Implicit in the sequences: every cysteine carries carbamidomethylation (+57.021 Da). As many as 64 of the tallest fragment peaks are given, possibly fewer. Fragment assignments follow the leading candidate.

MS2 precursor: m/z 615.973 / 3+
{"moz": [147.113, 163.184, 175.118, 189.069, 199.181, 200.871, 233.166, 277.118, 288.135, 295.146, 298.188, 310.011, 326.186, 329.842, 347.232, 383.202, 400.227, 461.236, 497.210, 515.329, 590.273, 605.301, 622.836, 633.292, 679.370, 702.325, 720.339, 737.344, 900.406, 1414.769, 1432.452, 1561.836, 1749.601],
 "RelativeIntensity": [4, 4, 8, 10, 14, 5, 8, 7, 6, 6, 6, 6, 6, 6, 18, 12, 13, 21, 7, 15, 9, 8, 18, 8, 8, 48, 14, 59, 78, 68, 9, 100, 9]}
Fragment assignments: y1 +K = 147.113; y4 +GQE = 461.236; y5 +E = 590.273; y6 +F = 737.344; y7 +Y = 900.406; b2 +[Delta:H(2)C(2)]-LW = 326.186; b5 +SGY = 633.292; b6 +S = 720.339; b6-18 = 702.325; a2 = 298.188; int(FE) = 277.118
Shortlist:
* [Delta:H(2)C(2)]-LWSGYSLLYFEGQEK | 0.85
Calculated mass: 1844.8985 Da
Matched intensity: 42%
Bonds covered: 8 of 14
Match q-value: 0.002
Protein match: Collagen alpha-2(IV) chain (COL4A2, P08572)
Location: 1511-1525
Protein's organism: Homo sapiens
Measured neutral mass: 1844.897 Da
Stretches of unproven order: L1-W2, S3-Y5, G12-E14

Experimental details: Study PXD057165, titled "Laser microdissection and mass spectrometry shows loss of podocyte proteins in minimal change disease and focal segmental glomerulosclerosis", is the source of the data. Sample species: Homo sapiens. Recorded for this sample: material: kidney glomeruli (laser-microdissected, FFPE biopsy); clinical group: membranous nephropathy. Digest: trypsin. Which instrument? Q Exactive.